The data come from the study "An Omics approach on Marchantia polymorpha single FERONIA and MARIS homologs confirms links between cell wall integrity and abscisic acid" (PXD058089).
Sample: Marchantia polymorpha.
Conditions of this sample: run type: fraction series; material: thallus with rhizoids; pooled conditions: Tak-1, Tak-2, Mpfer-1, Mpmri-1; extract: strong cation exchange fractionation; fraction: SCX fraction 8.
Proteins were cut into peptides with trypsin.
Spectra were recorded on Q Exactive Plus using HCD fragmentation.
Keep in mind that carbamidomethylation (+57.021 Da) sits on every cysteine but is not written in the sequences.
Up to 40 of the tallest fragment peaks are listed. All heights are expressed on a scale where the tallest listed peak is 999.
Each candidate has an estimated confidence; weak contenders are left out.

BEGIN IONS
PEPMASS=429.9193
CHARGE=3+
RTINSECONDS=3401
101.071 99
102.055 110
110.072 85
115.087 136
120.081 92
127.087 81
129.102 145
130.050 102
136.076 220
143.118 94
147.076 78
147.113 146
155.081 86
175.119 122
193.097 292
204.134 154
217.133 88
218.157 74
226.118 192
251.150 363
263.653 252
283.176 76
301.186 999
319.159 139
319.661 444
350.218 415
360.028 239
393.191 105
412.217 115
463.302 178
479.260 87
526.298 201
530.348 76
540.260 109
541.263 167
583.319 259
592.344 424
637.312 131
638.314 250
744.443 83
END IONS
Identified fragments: 147.113 is y1 +K, 204.134 is y2 +G, 301.186 is y3 +P, 526.298 is y5 +PQ, 263.653 is y5++, 583.319 is y6 +G, 251.150 is b2 +LH, 350.218 is b3 +V, 463.302 is b4 +I, 592.344 is b5 +E, 129.102 is y1-H2O, 283.176 is y3-H2O, 412.217 is y4-NH3, 744.443 is b7-H2O, 127.087 is int(GP-CO), 155.081 is int(GP), 226.118 is int(PQ), 479.260 is int(HVIE), 101.071 is imm. Q, 102.055 is imm. E, 110.072 is imm. H
Peptide candidates: {"LHVIELGPQPGK": "almost certain"}
Mass error: +1.1 ppm
Bonds covered: 9 of 11
Protein: Clathrin heavy chain (AXG93_2402s1260, A0A176VTJ1)
Protein positions: 242-253
Order not fixed by the main ion series: L1-H2, P8-Q9